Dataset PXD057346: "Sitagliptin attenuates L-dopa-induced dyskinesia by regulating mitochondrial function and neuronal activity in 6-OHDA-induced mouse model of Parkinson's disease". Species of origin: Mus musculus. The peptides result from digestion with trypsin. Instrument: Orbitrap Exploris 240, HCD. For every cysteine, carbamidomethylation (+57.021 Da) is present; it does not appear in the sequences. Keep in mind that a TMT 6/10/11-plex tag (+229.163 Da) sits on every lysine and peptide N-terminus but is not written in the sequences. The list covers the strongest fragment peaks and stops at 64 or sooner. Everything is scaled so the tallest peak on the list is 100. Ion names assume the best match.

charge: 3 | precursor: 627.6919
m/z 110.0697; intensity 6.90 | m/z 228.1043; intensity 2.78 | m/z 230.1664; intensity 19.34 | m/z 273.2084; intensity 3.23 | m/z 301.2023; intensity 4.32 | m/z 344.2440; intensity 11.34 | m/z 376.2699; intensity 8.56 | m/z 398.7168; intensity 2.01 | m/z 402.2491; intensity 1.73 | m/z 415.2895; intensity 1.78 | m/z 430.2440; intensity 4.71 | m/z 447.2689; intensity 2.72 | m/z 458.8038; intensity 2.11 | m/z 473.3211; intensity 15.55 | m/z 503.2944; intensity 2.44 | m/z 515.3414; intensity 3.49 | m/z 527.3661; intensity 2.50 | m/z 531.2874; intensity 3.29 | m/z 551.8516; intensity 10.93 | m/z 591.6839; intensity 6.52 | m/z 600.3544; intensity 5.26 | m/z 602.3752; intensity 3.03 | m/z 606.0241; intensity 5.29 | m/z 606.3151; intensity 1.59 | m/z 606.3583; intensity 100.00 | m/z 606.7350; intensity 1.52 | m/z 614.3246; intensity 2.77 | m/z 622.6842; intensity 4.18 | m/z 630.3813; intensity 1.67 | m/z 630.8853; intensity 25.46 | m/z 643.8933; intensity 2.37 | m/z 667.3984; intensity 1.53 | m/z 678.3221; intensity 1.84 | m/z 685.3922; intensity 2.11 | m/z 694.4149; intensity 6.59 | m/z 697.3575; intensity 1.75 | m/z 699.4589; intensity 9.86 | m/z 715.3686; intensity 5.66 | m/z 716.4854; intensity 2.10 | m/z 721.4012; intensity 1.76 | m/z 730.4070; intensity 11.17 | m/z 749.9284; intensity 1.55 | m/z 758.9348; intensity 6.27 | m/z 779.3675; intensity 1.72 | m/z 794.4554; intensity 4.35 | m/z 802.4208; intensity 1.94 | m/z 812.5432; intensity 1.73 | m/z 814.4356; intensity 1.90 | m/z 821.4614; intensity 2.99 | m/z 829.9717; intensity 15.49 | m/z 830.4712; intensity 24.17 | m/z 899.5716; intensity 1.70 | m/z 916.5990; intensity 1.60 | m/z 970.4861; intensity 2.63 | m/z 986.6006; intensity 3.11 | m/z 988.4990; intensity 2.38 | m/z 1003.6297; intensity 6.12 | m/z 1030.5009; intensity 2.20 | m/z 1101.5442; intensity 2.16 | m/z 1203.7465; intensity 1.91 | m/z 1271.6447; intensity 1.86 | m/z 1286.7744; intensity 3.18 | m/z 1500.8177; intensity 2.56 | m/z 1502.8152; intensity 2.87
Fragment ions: 230.1664 is tag ion; 273.2084 is a1; 301.2023 is b1; 376.2699 is y1; 402.2491 is a2; 415.2895 is y5++; 430.2440 is b2; 458.8038 is y6++; 503.2944 is a3; 515.3414 is y2-NH3; 531.2874 is b3; 551.8516 is y8++; 602.3752 is y9++; 606.3583 is p-CH4SO+++; 614.3246 is b4-CH4SO; 678.3221 is b4; 699.4589 is y4-NH3; 715.3686 is b5-CH4SO; 716.4854 is y4; 779.3675 is b5; 812.5432 is y5-NH3; 814.4356 is b6-CH4SO; 899.5716 is y6-NH3; 916.5990 is y6; 986.6006 is y7-NH3; 988.4990 is b8-CH4SO; 1003.6297 is y7; 1203.7465 is y9; 1286.7744 is y10-CH4SO
Peptide: AETM[Oxidation]TVSSLAIRK - very strong
Modifications: oxidation on M4; Elemental formula: C75[13C]8H147N19[15N]2O25S; Theoretical neutral mass: 1880.0807 Da; Precursor mass error: -14.2 ppm; Intensity explained: 53%; Cleavages seen: 10 of 12; Protein's organism: Mus musculus
Probable second peptide in the scan: IIACDGGGGALGHPK, 3+, precursor 627.68. Ions: 473.3211 is y2; 527.3661 is b3; 667.3984 is y4; 802.4208 is b5; 1030.5009 is b9; 1101.5442 is b10; 1271.6447 is b12